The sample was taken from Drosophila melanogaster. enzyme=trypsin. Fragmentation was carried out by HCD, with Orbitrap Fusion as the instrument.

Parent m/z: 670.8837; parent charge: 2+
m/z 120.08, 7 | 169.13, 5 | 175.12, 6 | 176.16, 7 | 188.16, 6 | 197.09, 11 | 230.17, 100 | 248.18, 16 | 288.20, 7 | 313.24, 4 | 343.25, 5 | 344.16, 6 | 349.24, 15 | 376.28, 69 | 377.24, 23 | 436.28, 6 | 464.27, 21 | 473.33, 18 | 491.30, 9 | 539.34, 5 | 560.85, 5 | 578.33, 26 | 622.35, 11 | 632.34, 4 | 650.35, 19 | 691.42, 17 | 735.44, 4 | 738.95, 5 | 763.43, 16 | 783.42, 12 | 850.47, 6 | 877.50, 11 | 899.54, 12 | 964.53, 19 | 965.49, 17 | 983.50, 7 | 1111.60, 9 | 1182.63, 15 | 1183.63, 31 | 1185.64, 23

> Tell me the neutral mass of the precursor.
(m/z − 1.00728) × 2 = 1339.753 Da.

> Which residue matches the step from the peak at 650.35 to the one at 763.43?
Between the peaks lies a gap of 113.08, matching leucine or isoleucine (L/I), for which the residue mass is 113.08.

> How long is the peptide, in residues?
It has 7 residues.

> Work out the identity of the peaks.
376.28 = y1 +K(tmt), 491.30 = y2 +D, 578.33 = y3 +S, 691.42 = y4 +L, 877.50 = y5 +W, 964.53 = y6 +S, 377.24 = b1 +(tmt)-F, 464.27 = b2 +S, 650.35 = b3 +W, 763.43 = b4 +L, 850.47 = b5 +S, 965.49 = b6 +D, 632.34 = b3-H2O, 349.24 = a1, 436.28 = a2, 622.35 = a3, 735.44 = a4, 120.08 = Imm-F, 230.17 = cleaved tag

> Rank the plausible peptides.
{"(tmt)-FSWLSDK(tmt)": "firm, 99%"}

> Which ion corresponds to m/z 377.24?
The signal at m/z 377.24 is annotated b1: the first residue (F), charge 1+.